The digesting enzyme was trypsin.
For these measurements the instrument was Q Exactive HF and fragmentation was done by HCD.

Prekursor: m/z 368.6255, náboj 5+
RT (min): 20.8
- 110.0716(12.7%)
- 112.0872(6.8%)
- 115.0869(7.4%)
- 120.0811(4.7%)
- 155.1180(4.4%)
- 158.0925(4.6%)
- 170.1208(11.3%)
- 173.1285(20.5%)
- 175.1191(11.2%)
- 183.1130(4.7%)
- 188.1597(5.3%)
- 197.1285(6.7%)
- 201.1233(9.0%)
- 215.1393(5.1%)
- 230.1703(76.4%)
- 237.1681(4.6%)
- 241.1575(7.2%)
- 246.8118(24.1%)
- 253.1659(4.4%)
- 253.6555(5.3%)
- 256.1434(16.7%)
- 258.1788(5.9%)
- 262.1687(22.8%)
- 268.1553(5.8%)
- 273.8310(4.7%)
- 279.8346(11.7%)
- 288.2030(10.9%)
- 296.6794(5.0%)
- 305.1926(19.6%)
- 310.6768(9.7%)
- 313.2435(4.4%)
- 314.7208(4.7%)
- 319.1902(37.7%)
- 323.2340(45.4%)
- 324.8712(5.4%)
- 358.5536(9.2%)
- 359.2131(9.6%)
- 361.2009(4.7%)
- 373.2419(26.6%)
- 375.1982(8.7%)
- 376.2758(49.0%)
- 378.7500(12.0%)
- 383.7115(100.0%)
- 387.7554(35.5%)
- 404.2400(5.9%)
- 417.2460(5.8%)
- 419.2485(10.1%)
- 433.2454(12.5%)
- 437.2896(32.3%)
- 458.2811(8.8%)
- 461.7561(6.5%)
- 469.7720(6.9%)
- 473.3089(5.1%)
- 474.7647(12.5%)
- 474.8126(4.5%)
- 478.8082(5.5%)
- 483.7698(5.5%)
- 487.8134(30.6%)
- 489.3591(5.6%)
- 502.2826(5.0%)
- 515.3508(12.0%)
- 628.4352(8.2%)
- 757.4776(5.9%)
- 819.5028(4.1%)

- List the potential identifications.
  - (tmt)-HRNEVTVELRK(tmt) - 99%

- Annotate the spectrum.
  376.2758 = y1 | 323.2340 = y3++ | 387.7554 = y4++ | 437.2896 = y5++ | 487.8134 = y6++ | 262.1687 = b2++ | 319.1902 = b3++ | 383.7115 = b4++ | 256.1434 = b4+++ | 433.2454 = b5++ | 483.7698 = b6++ | 515.3508 = y2-NH3 | 258.1788 = y2-NH3++ | 628.4352 = y3-NH3 | 314.7208 = y3-NH3++ | 757.4776 = y4-NH3 | 378.7500 = y4-H2O++ | 478.8082 = y6-H2O++ | 253.1659 = b2-H2O++ | 253.6555 = b2-NH3++ | 310.6768 = b3-NH3++ | 375.1982 = b4-NH3++ | 474.7647 = b6-H2O++ | 173.1285 = internal VT-CO | 183.1130 = internal VT-H2O | 201.1233 = internal VT | 110.0716 = Imm-H | 112.0872 = Imm-R-NH3 | 230.1703 = tag ion

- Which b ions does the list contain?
  b2, b3, b4, b5 and b6.